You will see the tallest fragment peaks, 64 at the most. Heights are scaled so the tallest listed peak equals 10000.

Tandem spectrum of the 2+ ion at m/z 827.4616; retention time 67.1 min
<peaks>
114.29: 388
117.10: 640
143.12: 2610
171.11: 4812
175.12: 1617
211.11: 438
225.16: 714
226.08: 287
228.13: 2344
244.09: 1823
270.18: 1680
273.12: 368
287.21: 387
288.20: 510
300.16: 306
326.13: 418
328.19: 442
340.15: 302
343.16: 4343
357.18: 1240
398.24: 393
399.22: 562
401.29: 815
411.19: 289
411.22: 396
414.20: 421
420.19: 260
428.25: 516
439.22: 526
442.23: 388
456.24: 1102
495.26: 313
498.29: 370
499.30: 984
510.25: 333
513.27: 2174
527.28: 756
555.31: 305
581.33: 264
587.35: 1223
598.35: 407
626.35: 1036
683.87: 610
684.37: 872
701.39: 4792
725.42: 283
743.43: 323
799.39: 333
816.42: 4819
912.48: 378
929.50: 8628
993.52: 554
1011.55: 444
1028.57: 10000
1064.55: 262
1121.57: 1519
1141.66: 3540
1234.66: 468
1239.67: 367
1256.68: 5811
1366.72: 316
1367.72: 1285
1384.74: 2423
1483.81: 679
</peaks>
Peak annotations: {"175.12": "y1", "288.20": "y2", "401.29": "y3", "587.35": "y5", "701.39": "y6", "816.42": "y7", "929.50": "y8", "1028.57": "y9", "1141.66": "y10", "1256.68": "y11", "1384.74": "y12", "1483.81": "y13", "171.11": "b2", "270.18": "b3", "398.24": "b4", "513.27": "b5", "626.35": "b6", "725.42": "b7", "1366.72": "b13", "684.37": "y6-NH3", "799.39": "y7-NH3", "912.48": "y8-NH3", "1011.55": "y9-NH3", "1239.67": "y11-NH3", "1367.72": "y12-NH3", "683.87": "y12-H2O 2+", "495.26": "b5-H2O", "143.12": "a2", "598.35": "a6", "228.13": "int VQ", "244.09": "int QD", "300.16": "int GEL", "328.19": "int DIV", "343.16": "int VQD", "357.18": "int QDI", "414.20": "int NGEL", "442.23": "int VVQD", "456.24": "int VQDI"}
Peptide candidates:
- AVVQDIVLDNGELLR (0.99)
Formula: C72H124N20O24; Explained intensity: 86%
Probably mixed in: GSQFIGASYMIPNIR, charge 2, m/z 827.43; its peaks: b3 273.12, b4 420.19, y4 499.30, y6 743.43, y8 993.52, y9 1064.55, y10 1121.57, y11 1234.66

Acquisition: The digest was prepared with trypsin. Data were collected with HCD fragmentation on Orbitrap Exploris 480.